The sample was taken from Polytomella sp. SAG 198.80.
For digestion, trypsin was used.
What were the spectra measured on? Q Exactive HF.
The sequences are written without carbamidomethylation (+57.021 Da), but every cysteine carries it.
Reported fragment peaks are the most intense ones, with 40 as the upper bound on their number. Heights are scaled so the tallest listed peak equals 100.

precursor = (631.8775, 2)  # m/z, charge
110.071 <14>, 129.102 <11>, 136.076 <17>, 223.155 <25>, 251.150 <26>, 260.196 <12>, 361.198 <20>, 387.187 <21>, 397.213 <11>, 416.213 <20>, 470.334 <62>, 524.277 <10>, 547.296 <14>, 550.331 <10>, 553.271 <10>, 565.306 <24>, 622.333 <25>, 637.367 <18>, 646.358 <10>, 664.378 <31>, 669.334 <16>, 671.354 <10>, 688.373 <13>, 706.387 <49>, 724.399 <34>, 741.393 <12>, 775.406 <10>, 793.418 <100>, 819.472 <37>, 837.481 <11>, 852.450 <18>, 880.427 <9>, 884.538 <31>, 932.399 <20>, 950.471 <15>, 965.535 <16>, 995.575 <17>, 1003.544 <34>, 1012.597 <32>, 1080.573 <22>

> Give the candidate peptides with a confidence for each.
1) HLQSVVEPLLK [very high, 99%]

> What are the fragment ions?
{"immonium H": 110.071, "y1-18": 129.102, "a2": 223.155, "b2": 251.150, "y2": 260.196, "b3-18": 361.198, "b7^2": 397.213, "y4": 470.334, "b5-18": 547.296, "b5": 565.306, "b6-18": 646.358, "b6": 664.378, "b7-18": 775.406, "b7": 793.418, "y8": 884.538, "y9-17": 995.575, "b9": 1003.544, "y9": 1012.597}

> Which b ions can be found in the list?
b2, b5, b6, b7 and b9.

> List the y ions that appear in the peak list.
y2, y4, y8 and y9.

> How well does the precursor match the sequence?
m/z (calc) = 631.8770; error = +0.8 ppm.